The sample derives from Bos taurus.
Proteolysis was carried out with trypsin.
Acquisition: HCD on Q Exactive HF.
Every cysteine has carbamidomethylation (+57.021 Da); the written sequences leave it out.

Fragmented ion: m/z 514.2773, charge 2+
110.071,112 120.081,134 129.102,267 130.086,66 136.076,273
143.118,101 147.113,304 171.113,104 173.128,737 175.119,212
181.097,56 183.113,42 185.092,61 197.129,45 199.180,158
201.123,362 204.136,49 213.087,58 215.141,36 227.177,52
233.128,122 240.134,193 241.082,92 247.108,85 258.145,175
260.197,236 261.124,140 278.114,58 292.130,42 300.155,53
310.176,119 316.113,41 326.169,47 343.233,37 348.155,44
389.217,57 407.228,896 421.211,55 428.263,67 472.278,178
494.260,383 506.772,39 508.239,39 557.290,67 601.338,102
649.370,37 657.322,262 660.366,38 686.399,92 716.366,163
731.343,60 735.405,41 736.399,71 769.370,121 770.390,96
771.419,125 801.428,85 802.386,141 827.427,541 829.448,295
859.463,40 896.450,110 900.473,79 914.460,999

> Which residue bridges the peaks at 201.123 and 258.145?
Between the peaks lies a gap of 57.022, matching glycine (G), for which the residue mass is 57.021.

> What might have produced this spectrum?
ISGLYSPYK (near certain)

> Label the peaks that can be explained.
| m/z | ion |
|---|---|
| 129.102 | y1-H2O |
| 130.086 | y1-NH3 |
| 136.076 | Imm-Y |
| 143.118 | GL-CO internal |
| 147.113 | y1 |
| 171.113 | GL internal |
| 173.128 | a2 |
| 183.113 | b2-H2O |
| 185.092 | SP internal |
| 201.123 | b2 |
| 233.128 | PY-CO internal |
| 240.134 | b3-H2O |
| 258.145 | b3 |
| 261.124 | PY internal |
| 310.176 | y2 |
| 348.155 | YSP internal |
| 389.217 | y3-H2O |
| 407.228 | y3 |
| 421.211 | SGLY internal |
| 494.260 | y4 |
| 657.322 | y5 |
| 827.427 | y7 |
| 896.450 | y8-H2O |
| 914.460 | y8 |

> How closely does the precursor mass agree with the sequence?
m/z calculated: 514.2766. Resulting error: +1.4 ppm.